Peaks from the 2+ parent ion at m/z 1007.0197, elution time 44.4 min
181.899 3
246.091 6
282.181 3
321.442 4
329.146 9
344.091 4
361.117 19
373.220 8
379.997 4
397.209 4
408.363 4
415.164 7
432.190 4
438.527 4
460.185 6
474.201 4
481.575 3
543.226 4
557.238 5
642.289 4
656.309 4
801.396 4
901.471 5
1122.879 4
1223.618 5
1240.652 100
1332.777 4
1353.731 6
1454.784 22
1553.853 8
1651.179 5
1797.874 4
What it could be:
1. MNDVVTIPLEATQVEPTR - 90%
Modifications: none
Formula: C86H145N23O30S
Theoretical neutral mass: 2012.0248 Da
Mass error: +0.0 ppm
Share of listed intensity explained: 74%
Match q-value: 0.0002
Source protein: D-alanyl-D-alanine carboxypeptidase (dacA, Q8KCZ2)
Species: Chlorobaculum tepidum
Observed mass: 2012.025 Da
Ions assigned: b2 at 246.091 | int(NDV) at 329.146 | b3-NH3 at 344.091 | b3 at 361.117 | y3 at 373.220 | a4 at 432.190 | b4 at 460.185 | b6-H2O at 642.289 | y8 at 901.471 | y11-NH3 at 1223.618 | y11 at 1240.652 | y12 at 1353.731 | y13 at 1454.784 | y14 at 1553.853

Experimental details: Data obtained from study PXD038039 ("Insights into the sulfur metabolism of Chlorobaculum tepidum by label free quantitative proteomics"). This sample is of Chlorobaculum tepidum TLS origin. Sample conditions: material: extracellular sulfur globules; time: 40 hours post incubation. For digestion, trypsin was used. The spectra were recorded with HCD fragmentation.